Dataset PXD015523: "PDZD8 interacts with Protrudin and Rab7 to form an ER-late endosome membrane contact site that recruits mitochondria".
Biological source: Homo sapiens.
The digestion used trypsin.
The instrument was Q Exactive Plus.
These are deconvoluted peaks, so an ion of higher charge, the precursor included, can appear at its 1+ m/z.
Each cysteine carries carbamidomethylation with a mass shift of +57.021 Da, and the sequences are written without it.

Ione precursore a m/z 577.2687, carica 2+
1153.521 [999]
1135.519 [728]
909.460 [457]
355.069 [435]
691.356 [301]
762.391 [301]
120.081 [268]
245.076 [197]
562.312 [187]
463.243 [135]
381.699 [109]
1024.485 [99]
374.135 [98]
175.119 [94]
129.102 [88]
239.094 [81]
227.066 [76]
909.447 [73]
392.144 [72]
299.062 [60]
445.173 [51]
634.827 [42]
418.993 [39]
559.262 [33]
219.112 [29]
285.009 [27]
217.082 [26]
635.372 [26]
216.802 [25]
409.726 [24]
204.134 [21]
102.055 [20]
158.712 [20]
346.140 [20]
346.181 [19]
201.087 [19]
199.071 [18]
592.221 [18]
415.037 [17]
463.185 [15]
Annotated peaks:
102.055 a1
120.081 Imm-F
175.119 y1
201.087 AE internal
217.082 a2
219.112 FA internal
227.066 b2-H2O
245.076 b2
346.181 y5²⁺
374.135 b3-H2O
381.699 y6²⁺
392.144 b3
445.173 b4-H2O
463.185 b4
463.243 y3
562.312 y4
592.221 b5
691.356 y5
762.391 y6
909.460 y7
1024.485 y8
1153.521 parent
Proposed peptide: EDFAEVCKR (99%)
Chemical formula: C48H76N14O17S
Monoisotopic mass: 1152.5234 Da
Share of listed intensity explained: 67%
Bond coverage: 7 of 8
Source protein: Multiple myeloma tumor-associated protein 2 (MMTAG2, Q9BU76)
Order taken from the database: C7-K8